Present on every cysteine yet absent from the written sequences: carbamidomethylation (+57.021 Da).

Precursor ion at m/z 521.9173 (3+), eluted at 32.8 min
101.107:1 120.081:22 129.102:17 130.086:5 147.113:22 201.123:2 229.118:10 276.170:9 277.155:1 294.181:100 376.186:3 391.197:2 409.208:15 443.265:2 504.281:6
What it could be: no peptide assigned

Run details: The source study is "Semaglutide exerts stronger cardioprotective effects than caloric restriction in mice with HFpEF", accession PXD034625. Source organism: Mus musculus. Sample conditions: material: blood plasma. Digestion: trypsin. Precursor fragmentation: HCD.